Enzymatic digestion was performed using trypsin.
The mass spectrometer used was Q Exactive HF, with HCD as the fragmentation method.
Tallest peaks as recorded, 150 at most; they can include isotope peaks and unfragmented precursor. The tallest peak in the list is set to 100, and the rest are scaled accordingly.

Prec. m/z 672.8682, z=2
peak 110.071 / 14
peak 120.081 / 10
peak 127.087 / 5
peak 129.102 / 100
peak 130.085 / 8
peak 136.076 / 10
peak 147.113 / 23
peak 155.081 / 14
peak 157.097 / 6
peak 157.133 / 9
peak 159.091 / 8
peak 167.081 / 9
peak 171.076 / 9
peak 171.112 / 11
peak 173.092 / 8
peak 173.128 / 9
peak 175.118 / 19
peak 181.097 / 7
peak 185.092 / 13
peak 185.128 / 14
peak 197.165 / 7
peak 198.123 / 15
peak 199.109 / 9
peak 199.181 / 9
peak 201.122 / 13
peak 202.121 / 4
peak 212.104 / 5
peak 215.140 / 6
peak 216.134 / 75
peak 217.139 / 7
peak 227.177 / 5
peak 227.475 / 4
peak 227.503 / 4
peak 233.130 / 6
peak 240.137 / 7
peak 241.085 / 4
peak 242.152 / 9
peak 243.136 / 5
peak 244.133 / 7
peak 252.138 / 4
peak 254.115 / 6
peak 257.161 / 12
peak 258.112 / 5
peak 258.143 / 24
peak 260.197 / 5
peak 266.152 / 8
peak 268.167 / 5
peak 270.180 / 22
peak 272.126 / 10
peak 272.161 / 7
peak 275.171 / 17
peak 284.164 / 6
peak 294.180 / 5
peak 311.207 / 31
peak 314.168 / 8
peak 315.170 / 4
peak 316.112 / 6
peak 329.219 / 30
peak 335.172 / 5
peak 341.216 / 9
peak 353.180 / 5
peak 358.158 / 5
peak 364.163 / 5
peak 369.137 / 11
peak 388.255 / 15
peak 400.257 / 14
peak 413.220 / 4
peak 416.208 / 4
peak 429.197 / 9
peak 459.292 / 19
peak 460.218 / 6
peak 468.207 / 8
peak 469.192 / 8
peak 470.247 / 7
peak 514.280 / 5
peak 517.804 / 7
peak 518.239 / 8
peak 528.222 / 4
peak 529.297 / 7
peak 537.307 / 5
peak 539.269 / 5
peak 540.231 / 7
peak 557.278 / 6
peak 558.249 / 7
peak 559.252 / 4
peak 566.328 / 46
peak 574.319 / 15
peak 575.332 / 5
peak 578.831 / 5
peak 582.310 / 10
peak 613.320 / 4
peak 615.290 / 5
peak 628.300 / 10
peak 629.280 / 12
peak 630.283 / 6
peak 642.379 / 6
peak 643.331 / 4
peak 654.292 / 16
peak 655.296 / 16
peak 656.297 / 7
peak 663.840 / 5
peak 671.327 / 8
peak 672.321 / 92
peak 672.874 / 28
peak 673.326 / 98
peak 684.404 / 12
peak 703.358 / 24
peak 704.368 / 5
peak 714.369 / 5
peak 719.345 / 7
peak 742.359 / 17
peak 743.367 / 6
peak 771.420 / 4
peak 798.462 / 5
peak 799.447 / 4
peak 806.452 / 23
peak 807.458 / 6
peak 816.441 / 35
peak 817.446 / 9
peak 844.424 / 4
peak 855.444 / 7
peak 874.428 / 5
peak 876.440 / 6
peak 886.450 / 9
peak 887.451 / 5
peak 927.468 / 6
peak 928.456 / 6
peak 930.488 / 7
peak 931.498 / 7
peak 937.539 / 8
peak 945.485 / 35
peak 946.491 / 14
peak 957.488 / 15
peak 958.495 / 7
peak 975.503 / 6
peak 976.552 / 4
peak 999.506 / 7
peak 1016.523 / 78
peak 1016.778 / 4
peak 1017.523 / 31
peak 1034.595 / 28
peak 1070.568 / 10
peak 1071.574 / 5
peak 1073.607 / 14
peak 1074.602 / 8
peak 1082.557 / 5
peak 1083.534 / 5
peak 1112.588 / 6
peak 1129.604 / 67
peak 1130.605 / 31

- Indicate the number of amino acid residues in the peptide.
  12 residues in total.

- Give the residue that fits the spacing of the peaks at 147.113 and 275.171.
  With a residue mass of 128.059, glutamine (Q) matches the gap of 128.058.

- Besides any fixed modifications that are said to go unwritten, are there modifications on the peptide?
  No, nothing to report.

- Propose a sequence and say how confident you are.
  SKLAELEDALQK [very high, 99%]

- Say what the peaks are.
  129.102 (y1-18), 130.085 (y1-17), 147.113 (y1), 157.133 (int. LA-28), 185.128 (int. LA), 198.123 (b2-18), 199.109 (b2-17), 215.140 (int. EL-28), 216.134 (b2), 217.139 (b2 13C), 243.136 (int. EL), 257.161 (y2-18), 258.143 (y2-17), 275.171 (y2), 311.207 (b3-18), 314.168 (int. LAE), 316.112 (int. EDA), 329.219 (b3), 358.158 (int. LED), 388.255 (y3), 400.257 (b4), 429.197 (int. LEDA), 459.292 (y4), 470.247 (b9-18^2), 529.297 (b5), 574.319 (y5), 642.379 (b6), 672.874 (precursor^2), 703.358 (y6), 771.420 (b7), 816.441 (y7), 817.446 (y7 13C), 886.450 (b8), 887.451 (b8 13C), 927.468 (y8-18), 928.456 (y8-17), 945.485 (y8), 946.491 (y8 13C), 957.488 (b9), 958.495 (b9 13C), 999.506 (y9-17), 1016.523 (y9), 1017.523 (y9 13C), 1070.568 (b10), 1071.574 (b10 13C), 1112.588 (y10-17), 1129.604 (y10), 1130.605 (y10 13C)

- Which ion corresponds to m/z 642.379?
  m/z: 642.379 | Ion: b6 | Description: the first 6 residues (SKLAEL), charge 1+

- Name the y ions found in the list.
  y1, y2, y3, y4, y5, y6, y7, y8, y9 and y10.